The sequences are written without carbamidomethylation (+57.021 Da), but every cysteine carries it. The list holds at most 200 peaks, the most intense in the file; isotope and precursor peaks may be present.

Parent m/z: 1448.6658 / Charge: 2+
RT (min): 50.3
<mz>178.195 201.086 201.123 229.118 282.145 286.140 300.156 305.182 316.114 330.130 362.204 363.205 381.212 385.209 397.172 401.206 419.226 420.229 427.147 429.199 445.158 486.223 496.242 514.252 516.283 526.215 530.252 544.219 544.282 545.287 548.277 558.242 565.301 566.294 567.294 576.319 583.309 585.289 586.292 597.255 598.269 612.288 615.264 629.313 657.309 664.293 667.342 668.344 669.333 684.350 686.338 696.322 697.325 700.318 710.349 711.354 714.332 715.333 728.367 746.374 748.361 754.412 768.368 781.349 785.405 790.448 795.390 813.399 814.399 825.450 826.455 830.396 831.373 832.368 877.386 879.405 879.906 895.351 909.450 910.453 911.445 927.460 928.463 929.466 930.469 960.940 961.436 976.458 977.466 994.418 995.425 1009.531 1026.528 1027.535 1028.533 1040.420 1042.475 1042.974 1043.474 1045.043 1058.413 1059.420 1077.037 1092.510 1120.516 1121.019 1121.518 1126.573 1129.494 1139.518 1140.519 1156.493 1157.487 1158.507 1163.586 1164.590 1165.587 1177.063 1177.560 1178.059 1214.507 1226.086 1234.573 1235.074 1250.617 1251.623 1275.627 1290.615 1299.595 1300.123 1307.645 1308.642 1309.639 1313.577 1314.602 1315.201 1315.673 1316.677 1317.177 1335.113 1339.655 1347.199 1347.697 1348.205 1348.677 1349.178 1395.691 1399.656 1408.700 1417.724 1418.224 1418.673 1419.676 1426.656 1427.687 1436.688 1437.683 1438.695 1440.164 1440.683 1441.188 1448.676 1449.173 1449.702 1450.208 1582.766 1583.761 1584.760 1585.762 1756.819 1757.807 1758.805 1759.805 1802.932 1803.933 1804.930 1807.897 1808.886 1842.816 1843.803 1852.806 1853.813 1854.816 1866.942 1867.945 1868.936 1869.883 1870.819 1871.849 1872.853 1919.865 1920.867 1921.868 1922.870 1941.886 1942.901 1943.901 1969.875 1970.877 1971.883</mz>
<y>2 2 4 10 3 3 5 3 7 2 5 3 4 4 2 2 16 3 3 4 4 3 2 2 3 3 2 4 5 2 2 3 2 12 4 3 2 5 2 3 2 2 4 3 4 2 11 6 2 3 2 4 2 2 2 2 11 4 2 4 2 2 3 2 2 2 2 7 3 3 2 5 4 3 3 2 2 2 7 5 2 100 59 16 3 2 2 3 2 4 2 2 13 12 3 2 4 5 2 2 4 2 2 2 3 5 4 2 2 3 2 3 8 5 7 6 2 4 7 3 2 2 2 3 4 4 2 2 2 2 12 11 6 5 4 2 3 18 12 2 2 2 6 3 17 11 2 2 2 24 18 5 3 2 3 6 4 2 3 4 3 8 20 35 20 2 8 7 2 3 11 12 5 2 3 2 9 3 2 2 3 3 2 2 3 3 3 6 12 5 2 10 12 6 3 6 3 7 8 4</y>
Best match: unassigned

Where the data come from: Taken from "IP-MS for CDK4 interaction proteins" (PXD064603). Organism: Homo sapiens. The sample: strain: HEK-293T; material: cells; genotype: Flag-CDK4 overexpression; treatment: anti-Flag immunoprecipitation; time: 48 h after transfection; extract: Flag M2-agarose pull-down, SDS-PAGE. Enzyme used for proteolysis: trypsin. Precursors were fragmented using HCD; instrument: Orbitrap Fusion Lumos.